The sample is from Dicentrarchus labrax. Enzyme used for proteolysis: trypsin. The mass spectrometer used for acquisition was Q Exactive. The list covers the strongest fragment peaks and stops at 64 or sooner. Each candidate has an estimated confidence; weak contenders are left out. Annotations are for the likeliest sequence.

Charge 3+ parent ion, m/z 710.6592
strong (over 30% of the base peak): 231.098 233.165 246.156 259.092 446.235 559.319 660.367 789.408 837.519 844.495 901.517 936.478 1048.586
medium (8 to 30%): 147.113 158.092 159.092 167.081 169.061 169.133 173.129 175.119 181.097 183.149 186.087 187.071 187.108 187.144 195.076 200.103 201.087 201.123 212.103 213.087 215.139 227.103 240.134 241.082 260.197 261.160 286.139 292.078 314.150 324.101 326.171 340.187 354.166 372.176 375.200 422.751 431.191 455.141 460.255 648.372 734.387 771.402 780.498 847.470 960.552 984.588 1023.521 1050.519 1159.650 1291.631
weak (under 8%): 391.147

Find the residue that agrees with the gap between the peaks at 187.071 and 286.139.
The spacing of 99.068 matches valine (V), whose residue mass is 99.068.

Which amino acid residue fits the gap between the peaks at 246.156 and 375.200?
A difference of 129.044 is observed; it matches glutamate (E), residue mass 129.043.

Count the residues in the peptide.
Residue count: 19.

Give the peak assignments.
y1-NH3 158.092
b2-H2O 169.061
y1 175.119
b2 187.071
y2 246.156
b3 286.139
y3 375.200
C(cam)MV internal 391.147
b4-H2O 431.191
y4 446.235
YC(cam)M internal 455.141
y5 559.319
y6 660.367
y7-H2O 771.402
y7 789.408
y8 936.478
y9 1050.519
y12 1291.631

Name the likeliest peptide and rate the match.
#1 EGVYC(cam)MVSGPNFETIAEAR (0.99)